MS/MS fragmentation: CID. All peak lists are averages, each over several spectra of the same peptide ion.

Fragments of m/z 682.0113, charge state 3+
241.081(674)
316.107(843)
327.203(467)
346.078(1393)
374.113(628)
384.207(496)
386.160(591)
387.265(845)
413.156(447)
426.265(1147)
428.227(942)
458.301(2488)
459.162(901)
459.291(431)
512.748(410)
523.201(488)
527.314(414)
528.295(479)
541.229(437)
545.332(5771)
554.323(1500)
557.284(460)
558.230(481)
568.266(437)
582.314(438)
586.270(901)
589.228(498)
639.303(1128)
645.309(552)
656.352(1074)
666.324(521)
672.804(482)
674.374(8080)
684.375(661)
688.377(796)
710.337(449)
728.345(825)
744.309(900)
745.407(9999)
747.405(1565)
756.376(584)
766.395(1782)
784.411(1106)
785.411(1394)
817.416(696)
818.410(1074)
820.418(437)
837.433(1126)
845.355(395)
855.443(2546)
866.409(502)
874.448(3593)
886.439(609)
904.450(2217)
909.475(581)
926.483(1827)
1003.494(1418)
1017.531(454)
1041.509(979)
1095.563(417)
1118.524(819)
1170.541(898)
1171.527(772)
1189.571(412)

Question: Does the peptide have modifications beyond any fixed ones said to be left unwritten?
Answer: The answer is no.

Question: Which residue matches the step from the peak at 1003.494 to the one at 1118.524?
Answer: Here the gap is 115.030, a match for aspartate (D) with its residue mass of 115.027.

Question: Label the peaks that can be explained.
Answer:
- 387.265: y3 +LVR
- 458.301: y4 +A
- 545.332: y5 +S
- 674.374: y6 +E
- 745.407: y7 +A
- 874.448: y8 +E
- 1003.494: y9 +E
- 1118.524: y10 +D
- 1189.571: y11 +A
- 426.265: b4
- 554.323: b5 +Q
- 784.411: b7 +ET
- 855.443: b8 +A
- 926.483: b9 +A
- 1041.509: b10 +D
- 1170.541: b11 +E
- 527.314: y5-H2O
- 656.352: y6-H2O
- 1171.527: y11-H2O
- 586.270: y11-H2O++
- 672.804: y13-NH3++
- 666.324: b6-NH3
- 766.395: b7-H2O
- 837.433: b8-H2O
- 316.107: int ADE
- 327.203: int VVQ
- 374.113: int DEE
- 386.160: int QQE
- 459.162: int EEAE

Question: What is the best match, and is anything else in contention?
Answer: VVVQQETAADEEAESALVR (very strong, 99%)

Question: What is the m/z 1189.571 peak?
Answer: The signal at m/z 1189.571 corresponds to y11, namely the last 11 residues (ADEEAESALVR), charge 1+.

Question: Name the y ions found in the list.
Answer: y3, y4, y5, y6, y7, y8, y9, y10 and y11.

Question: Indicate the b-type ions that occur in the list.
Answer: b4, b5, b7, b8, b9, b10 and b11.

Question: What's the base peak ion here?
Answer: The peak at m/z 745.407 belongs to y7, i.e. the last 7 residues (AESALVR), charge 1+.